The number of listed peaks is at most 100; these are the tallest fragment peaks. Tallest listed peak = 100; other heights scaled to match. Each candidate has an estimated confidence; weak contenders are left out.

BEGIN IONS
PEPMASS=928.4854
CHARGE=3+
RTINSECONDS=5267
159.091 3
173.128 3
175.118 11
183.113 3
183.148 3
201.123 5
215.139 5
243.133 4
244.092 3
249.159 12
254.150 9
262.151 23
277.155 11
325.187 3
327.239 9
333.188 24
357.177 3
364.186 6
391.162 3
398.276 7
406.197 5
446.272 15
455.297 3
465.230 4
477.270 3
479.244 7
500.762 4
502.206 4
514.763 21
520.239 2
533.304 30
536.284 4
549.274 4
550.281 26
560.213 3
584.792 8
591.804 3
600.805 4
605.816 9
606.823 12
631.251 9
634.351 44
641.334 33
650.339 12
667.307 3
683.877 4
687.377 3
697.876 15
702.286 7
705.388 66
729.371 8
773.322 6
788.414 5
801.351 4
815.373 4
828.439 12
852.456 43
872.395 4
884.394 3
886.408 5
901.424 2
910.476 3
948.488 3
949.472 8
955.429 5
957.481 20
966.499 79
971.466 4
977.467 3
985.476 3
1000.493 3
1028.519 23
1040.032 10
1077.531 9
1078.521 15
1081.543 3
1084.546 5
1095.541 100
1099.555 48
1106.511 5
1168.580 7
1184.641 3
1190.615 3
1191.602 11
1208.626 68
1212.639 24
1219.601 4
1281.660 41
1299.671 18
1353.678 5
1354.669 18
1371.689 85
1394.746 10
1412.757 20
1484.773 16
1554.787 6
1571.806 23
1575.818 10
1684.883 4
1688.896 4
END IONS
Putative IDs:
1. KVVAGGGC(cam)VEAALSIYLENFATSLASR (0.99)
Molecular formula: C122H199N33O39S | Monoisotopic mass: 2782.4324 Da | Explained intensity: 88% | Bonds covered: 22 of 26 | Protein: T-complex protein 1 subunit alpha (CCT1, P12613) | Residues: 410-436 | Organism: Drosophila melanogaster | Stretches of unproven order: K1-V3, G6-C8
Interpreted peaks:
y1: 175.118
y2: 262.151
y3: 333.188
y4: 446.272
y5: 533.304
y6: 634.351
y7: 705.388
y8: 852.456
y9: 966.499
y10: 1095.541
y11: 1208.626
y12: 1371.689
y13: 1484.773
y14: 1571.806
y15: 1684.883
b3: 327.239
b4: 398.276
b5: 455.297
b8: 729.371
b9: 828.439
b10: 957.481
b10 2+: 479.244
b11: 1028.519
b11 2+: 514.763
b12: 1099.555
b12 2+: 550.281
b13: 1212.639
b13 2+: 606.823
b14: 1299.671
b14 2+: 650.339
b15: 1412.757
b16: 1575.818
b16 2+: 788.414
b17: 1688.896
b20 2+: 1040.032
y7-H2O: 687.377
y9-H2O: 948.488
y9-NH3: 949.472
y10-H2O: 1077.531
y10-NH3: 1078.521
y11-H2O: 1190.615
y11-NH3: 1191.602
y12-H2O: 1353.678
y12-NH3: 1354.669
y14-NH3: 1554.787
b12-H2O: 1081.543
b14-H2O: 1281.660
b14-H2O 2+: 641.334
b15-H2O: 1394.746
b15-H2O 2+: 697.876
a13: 1184.641
LS-CO internal: 173.128
LS-H2O internal: 183.113
LS internal: 201.123
LE-CO internal: 215.139
LE internal: 243.133
EN internal: 244.092
IY-CO internal: 249.159
IY internal: 277.155
LEN internal: 357.177
SIY internal: 364.186
ENF internal: 391.162
YLE internal: 406.197
LSIY internal: 477.270
YLEN internal: 520.239

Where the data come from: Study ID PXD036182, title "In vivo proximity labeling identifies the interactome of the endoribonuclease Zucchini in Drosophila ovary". The sample derives from Drosophila melanogaster. Sample details: material: ovary; genotype: transgenic Zucchini-TurboID; treatment: bait: Zucchini-TurboID; extract: streptavidin-enriched biotinylated peptides. The protease used was trypsin. Fragment spectra were generated by HCD and measured on Orbitrap Eclipse.